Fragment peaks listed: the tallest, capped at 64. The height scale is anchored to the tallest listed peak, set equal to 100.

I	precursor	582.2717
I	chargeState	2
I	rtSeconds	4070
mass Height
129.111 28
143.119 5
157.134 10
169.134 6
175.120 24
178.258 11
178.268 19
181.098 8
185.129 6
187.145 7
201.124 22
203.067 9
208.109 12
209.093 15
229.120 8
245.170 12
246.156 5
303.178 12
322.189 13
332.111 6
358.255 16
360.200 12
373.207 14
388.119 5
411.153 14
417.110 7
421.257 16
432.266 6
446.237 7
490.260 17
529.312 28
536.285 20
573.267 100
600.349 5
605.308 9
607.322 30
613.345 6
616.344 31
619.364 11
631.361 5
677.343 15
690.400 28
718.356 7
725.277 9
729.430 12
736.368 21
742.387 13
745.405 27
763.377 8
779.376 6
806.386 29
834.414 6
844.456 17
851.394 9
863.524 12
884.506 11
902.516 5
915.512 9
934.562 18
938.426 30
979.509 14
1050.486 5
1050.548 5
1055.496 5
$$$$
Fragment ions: y1 175.120, y2 322.189, y3 421.257, y4 536.285, y5 607.322, y6 736.368, y7 851.394, y8 938.426, y6-H2O 718.356, b2-H2O 208.109, b2-NH3 209.093, b4-NH3 411.153, b7-H2O 725.277, prec-H2O²⁺ 573.267, internal SDE 332.111
Shortlist: {"QPSDEADVFR": 0.99}
Mods: none
Mass error: +2.9 ppm
Share of listed intensity explained: 36%
Bonds covered: 8 of 9
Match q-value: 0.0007
Source protein: Sensory box/GGDEF family protein (RHE_CH00976, Q2KBJ9)
Location: 141-150
Species: Rhizobium etli
Neutral mass: 1162.529 Da
Likely interfering peptide: GNM[+15.9949]DLSPSGIR [z=2] - y5 529.312, y6 616.344, y7 729.430, y8 844.456

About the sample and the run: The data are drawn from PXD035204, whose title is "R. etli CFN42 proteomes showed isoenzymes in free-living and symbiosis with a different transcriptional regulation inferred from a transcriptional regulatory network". The biological source of the sample is Rhizobium etli CFN 42. Sample details: strain: CFN42; material: bacteroids from root nodules; setting: symbiosis with Phaseolus vulgaris; time: 18 days post-inoculation. Digest: trypsin. Data were collected with HCD fragmentation on LTQ.